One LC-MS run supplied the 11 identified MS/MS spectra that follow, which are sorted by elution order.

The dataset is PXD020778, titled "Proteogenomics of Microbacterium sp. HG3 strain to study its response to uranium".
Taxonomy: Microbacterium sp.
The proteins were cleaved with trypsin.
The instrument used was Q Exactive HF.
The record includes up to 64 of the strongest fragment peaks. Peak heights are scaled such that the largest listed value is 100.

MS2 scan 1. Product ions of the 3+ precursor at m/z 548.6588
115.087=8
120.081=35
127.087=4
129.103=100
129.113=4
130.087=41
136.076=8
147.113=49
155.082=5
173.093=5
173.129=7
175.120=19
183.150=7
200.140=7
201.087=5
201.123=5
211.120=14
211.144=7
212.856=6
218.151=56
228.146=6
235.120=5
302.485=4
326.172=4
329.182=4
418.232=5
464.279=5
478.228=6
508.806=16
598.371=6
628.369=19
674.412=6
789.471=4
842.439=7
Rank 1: ARPRPLPIDPLAEAK, very likely
Elemental formula: C74H126N22O20; Calculated monoisotopic mass: 1642.9519 Da; Precursor error: +1.6 ppm; Bond coverage: 5 of 14; Observed mass: 1642.955 Da
Fragment matches: 147.113 (y1) | 218.151 (y2) | 418.232 (y4) | 628.369 (y6) | 228.146 (b2) | 508.806 (b9 2+) | 129.103 (y1-H2O) | 130.087 (y1-NH3) | 200.140 (y2-H2O) | 201.123 (y2-NH3) | 329.182 (y3-H2O) | 211.120 (b2-NH3) | 464.279 (b4-NH3) | 674.412 (b6-NH3) | 173.093 (internal AE-CO) | 183.150 (internal PL-CO) | 201.087 (internal AE) | 211.144 (internal PL) | 326.172 (internal PID) | 129.113 (Imm-R)

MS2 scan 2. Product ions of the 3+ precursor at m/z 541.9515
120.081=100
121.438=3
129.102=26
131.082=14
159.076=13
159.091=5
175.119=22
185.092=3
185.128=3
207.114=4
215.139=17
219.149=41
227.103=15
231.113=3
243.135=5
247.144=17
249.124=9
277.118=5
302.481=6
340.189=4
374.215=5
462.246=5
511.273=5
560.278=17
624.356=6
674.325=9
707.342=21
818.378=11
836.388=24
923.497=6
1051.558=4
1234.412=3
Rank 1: IESAATGADAILHGAAR, very likely
Elemental formula: C68H114N22O24; Calculated monoisotopic mass: 1622.8376 Da; Precursor error: -3.1 ppm; Bond coverage: 7 of 16; Observed mass: 1622.833 Da
Fragment matches: 175.119 (y1) | 374.215 (y4) | 511.273 (y5) | 624.356 (y6) | 923.497 (y9) | 1051.558 (y11) | 243.135 (b2) | 215.139 (a2)

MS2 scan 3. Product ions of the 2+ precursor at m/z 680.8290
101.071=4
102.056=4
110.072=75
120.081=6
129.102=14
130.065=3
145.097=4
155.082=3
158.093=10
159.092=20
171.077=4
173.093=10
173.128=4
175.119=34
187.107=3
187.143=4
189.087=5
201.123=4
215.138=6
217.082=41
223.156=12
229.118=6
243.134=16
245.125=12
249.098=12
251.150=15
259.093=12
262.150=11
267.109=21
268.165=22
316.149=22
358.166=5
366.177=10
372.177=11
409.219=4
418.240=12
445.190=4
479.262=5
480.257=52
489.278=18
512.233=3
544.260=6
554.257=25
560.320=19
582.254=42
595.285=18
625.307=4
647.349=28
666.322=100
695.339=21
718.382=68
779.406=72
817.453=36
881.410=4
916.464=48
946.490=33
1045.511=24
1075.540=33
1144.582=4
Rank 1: TDVEHIADAFSR, near certain
Elemental formula: C58H89N17O21; Calculated monoisotopic mass: 1359.6419 Da; Precursor error: +1.1 ppm; Bond coverage: 10 of 11; Observed mass: 1359.643 Da
Fragment matches: 175.119 (y1) | 262.150 (y2) | 409.219 (y3) | 480.257 (y4) | 595.285 (y5) | 666.322 (y6) | 779.406 (y7) | 916.464 (y8) | 1045.511 (y9) | 1144.582 (y10) | 217.082 (b2) | 316.149 (b3) | 445.190 (b4) | 582.254 (b5) | 695.339 (b6) | 881.410 (b8) | 158.093 (y1-NH3) | 245.125 (y2-NH3) | 189.087 (a2) | 554.257 (a5) | 201.123 (internal VE-CO) | 223.156 (internal HI-CO) | 229.118 (internal VE) | 249.098 (internal EH-H2O) | 251.150 (internal HI) | 267.109 (internal EH) | 366.177 (internal VEH) | 479.262 (internal VEHI) | 102.056 (Imm-E) | 110.072 (Imm-H) | 120.081 (Imm-F)
Looks chimeric with: ATIEEVASAAGVSR (2+), giving 173.093 (b2) | 418.240 (y4) | 489.278 (y5) | 544.260 (b5) | 560.320 (y6) | 647.349 (y7) | 718.382 (y8) | 817.453 (y9) | 1075.540 (y11)

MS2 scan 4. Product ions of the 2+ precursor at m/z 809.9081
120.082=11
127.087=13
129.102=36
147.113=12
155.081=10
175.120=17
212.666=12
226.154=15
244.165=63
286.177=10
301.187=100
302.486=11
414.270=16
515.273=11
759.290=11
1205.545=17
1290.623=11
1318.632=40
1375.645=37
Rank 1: EDGREGDVFSLIGPK, very likely
Elemental formula: C70H111N19O25; Calculated monoisotopic mass: 1617.7999 Da; Precursor error: +1.1 ppm; Bond coverage: 5 of 14; Observed mass: 1617.802 Da
Fragment matches: 147.113 (y1) | 244.165 (y2) | 301.187 (y3) | 414.270 (y4) | 759.290 (b7) | 1205.545 (b11) | 1318.632 (b12) | 1375.645 (b13) | 129.102 (y1-H2O) | 226.154 (y2-H2O) | 1290.623 (a12) | 127.087 (internal GP-CO) | 155.081 (internal GP) | 120.082 (Imm-F)

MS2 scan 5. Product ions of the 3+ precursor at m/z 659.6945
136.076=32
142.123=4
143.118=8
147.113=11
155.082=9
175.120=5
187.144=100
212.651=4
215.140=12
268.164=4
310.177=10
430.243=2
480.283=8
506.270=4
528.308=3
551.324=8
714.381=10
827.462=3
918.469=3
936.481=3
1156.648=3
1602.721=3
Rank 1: TIPGITHTESLLYAGLYK, very likely
Elemental formula: C92H145N21O27; Calculated monoisotopic mass: 1976.0619 Da; Precursor error: -0.1 ppm; Bond coverage: 7 of 17; Observed mass: 1976.062 Da
Fragment matches: 147.113 (y1) | 310.177 (y2) | 480.283 (y4) | 551.324 (y5) | 714.381 (y6) | 827.462 (y7) | 215.140 (b2) | 187.144 (a2) | 155.082 (internal PG) | 506.270 (internal PGITH) | 136.076 (Imm-Y)

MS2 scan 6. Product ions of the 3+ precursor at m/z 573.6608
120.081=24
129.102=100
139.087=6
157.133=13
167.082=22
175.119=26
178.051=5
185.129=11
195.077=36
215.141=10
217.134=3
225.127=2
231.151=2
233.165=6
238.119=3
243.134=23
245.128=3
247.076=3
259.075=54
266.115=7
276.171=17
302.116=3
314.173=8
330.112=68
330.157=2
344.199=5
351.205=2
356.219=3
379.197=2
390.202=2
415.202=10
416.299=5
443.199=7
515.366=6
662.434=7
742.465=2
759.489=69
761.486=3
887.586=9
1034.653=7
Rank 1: [-17.0265]-QM[+15.9949]ALELFKPFVIKR, near certain
Elemental formula: C82H131N19O19S; Calculated monoisotopic mass: 1717.9589 Da; Precursor error: +1.0 ppm; Bond coverage: 10 of 13; Observed mass: 1717.961 Da
Fragment matches: 175.119 (y1) | 416.299 (y3) | 515.366 (y4) | 662.434 (y5) | 759.489 (y6) | 887.586 (y7) | 1034.653 (y8) | 259.075 (b2) | 330.112 (b3) | 443.199 (b4) | 742.465 (y6-NH3) | 195.077 (b2-CH4SO) | 266.115 (b3-CH4SO) | 379.197 (b4-CH4SO) | 302.116 (a3) | 415.202 (a4) | 157.133 (internal AL-CO) | 185.129 (internal AL) | 215.141 (internal LE-CO) | 217.134 (internal PF-CO) | 243.134 (internal LE) | 245.128 (internal PF) | 276.171 (internal FK) | 314.173 (internal ALE) | 344.199 (internal PFV) | 356.219 (internal LEL) | 390.202 (internal ELF) | 120.081 (Imm-F)

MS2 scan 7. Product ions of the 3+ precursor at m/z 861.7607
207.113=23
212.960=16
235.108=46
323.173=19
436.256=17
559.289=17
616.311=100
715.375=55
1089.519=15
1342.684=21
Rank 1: SFAQPTSFVFEPGVTC[+57.0215]IVGPNGSGK, very likely
Elemental formula: C116H175N29O36S; Calculated monoisotopic mass: 2582.2475 Da; Precursor error: +4.9 ppm; Bond coverage: 6 of 24; Source protein: Chromosome segregation protein SMC (smc, A0ACD4B1L5); Position in protein: 13-37; Observed mass: 2582.260 Da
Fragment matches: 559.289 (y6) | 616.311 (y7) | 715.375 (y8) | 1089.519 (y11) | 1342.684 (y14) | 235.108 (b2) | 207.113 (a2)

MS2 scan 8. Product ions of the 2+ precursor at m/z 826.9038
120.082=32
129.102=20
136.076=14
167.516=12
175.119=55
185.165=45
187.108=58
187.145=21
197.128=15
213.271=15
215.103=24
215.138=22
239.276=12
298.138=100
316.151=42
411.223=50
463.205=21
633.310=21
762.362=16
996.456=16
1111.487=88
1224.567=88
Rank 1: DVTIIDSFEAVGAC[+57.0215]R, near certain
Elemental formula: C70H113N19O25S; Calculated monoisotopic mass: 1651.7876 Da; Precursor error: +3.3 ppm; Bond coverage: 9 of 14; Source protein: Dihydroxy-acid dehydratase (ilvD, A0ACD4B1S8); Position in protein: 174-188; Observed mass: 1651.793 Da
Fragment matches: 175.119 (y1) | 463.205 (y4) | 633.310 (y6) | 762.362 (y7) | 996.456 (y9) | 1111.487 (y10) | 1224.567 (y11) | 215.103 (b2) | 316.151 (b3) | 298.138 (b3-H2O) | 411.223 (b4-H2O) | 187.108 (a2) | 187.145 (internal TI-CO) | 197.128 (internal TI-H2O) | 215.138 (internal TI) | 120.082 (Imm-F)

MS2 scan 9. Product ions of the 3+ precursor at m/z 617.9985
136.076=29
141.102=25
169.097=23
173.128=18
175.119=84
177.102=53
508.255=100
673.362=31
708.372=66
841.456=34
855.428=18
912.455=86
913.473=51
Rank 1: FLGQQVPAVGFSLGFER, very likely
Elemental formula: C87H130N22O23; Calculated monoisotopic mass: 1850.9679 Da; Precursor error: +3.1 ppm; Bond coverage: 7 of 16; Observed mass: 1850.974 Da
Fragment matches: 175.119 (y1) | 508.255 (y4) | 708.372 (y6) | 855.428 (y7) | 912.455 (y8) | 673.362 (b6) | 841.456 (b8) | 141.102 (internal PA-CO) | 169.097 (internal PA)

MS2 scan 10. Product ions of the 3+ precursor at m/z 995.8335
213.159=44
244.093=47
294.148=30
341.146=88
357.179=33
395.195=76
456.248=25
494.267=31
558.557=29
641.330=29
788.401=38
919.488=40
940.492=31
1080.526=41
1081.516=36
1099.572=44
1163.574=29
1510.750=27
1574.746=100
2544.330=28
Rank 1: LVDQLGADQASVLTPDQAFEVFFVTM[+15.9949]K, very likely
Elemental formula: C135H209N31O43S; Calculated monoisotopic mass: 2984.4841 Da; Precursor error: -1.8 ppm; Bond coverage: 10 of 26; Observed mass: 2984.479 Da
Fragment matches: 294.148 (y2) | 395.195 (y3) | 494.267 (y4) | 641.330 (y5) | 788.401 (y6) | 1163.574 (y9) | 1574.746 (y13) | 213.159 (b2) | 456.248 (b4) | 940.492 (b9) | 1510.750 (y13-CH4SO) | 1080.526 (b11-H2O) | 1081.516 (b11-NH3) | 244.093 (internal DQ) | 341.146 (internal PDQ) | 357.179 (internal DQL)

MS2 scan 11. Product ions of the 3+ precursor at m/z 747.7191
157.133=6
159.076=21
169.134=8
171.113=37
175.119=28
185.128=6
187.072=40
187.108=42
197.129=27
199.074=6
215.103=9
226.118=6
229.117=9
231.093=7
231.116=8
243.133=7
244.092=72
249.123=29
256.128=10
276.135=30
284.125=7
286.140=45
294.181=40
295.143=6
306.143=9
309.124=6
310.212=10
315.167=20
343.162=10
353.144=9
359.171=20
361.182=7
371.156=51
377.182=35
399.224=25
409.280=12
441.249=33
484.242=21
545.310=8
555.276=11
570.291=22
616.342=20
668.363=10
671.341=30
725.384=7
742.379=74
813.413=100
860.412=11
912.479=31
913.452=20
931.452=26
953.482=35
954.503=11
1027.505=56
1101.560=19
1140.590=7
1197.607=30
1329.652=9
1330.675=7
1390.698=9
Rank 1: AGFTPGTDIALGLDVAATEFFK, near certain
Elemental formula: C104H157N23O32; Calculated monoisotopic mass: 2240.1365 Da; Precursor error: -0.5 ppm; Bond coverage: 14 of 21; Source protein: Phosphopyruvate hydratase (eno, A0ACD4B373); Position in protein: 229-250; Observed mass: 2240.135 Da
Fragment matches: 294.181 (y2) | 441.249 (y3) | 570.291 (y4) | 671.341 (y5) | 742.379 (y6) | 813.413 (y7) | 912.479 (y8) | 1027.505 (y9) | 1140.590 (y10) | 1197.607 (y11) | 276.135 (b3) | 377.182 (b4) | 860.412 (b9) | 931.452 (b10) | 1101.560 (b12) | 1329.652 (b14) | 359.171 (b4-H2O) | 913.452 (b10-H2O) | 157.133 (internal IA-CO) | 159.076 (internal GT) | 171.113 (internal LG) | 185.128 (internal IA) | 187.108 (internal DV-CO) | 215.103 (internal DV) | 229.117 (internal DI) | 249.123 (internal FT) | 256.128 (internal TPG) | 286.140 (internal GLD) | 295.143 (internal FF) | 306.143 (internal GFT) | 371.156 (internal PGTD) | 399.224 (internal LGLD) | 484.242 (internal PGTDI) | 555.276 (internal PGTDIA)
Looks chimeric with: DAGVPVIVVSTELDEVAALADR (3+), giving 175.119 (y1) | 187.072 (b2) | 244.092 (b3) | 343.162 (b4) | 361.182 (y3) | 616.342 (y6)